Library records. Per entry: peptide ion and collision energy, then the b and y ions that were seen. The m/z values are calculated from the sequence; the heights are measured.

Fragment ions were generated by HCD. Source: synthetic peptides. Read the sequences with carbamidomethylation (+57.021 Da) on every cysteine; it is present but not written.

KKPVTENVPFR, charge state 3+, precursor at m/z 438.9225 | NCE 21
129.1022|3 = b2++
175.1190|2 = y1
210.1237|17 = y3++
257.1972|2 = b2
259.6579|2 = y4++
277.6867|1 = b5++
322.1874|2 = y2
342.2080|5 = b6++
399.2294|9 = b7++
419.2401|100 = y3
448.7636|24 = b8++
453.3184|2 = b4
518.3085|7 = y4
529.7851|3 = y9++
554.3661|2 = b5
593.8326|3 = y10++
632.3515|12 = y5
683.4086|3 = b6
761.3940|3 = y6
797.4516|8 = b7
896.5200|3 = b8

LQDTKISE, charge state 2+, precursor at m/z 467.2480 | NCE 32
148.0604|39 = y1
235.0925|53 = y2
242.1499|59 = b2
348.1765|8 = y3
357.1768|11 = b3
410.7060|9 = y7++
476.2715|30 = y4
577.3192|49 = y5
586.3195|21 = b5
692.3461|100 = y6
699.4036|8 = b6
820.4047|22 = y7

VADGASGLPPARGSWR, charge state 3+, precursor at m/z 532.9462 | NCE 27
171.1128|18 = b2
175.1190|2 = y1
286.1397|4 = b3
343.1612|3 = b4
414.1983|3 = b5
463.7514|17 = y8++
520.2934|2 = y9++
548.8041|19 = y10++
592.3202|51 = y11++
627.8387|13 = y12++
656.3495|32 = y13++
671.3359|3 = b8
713.8629|100 = y14++
749.3815|36 = y15++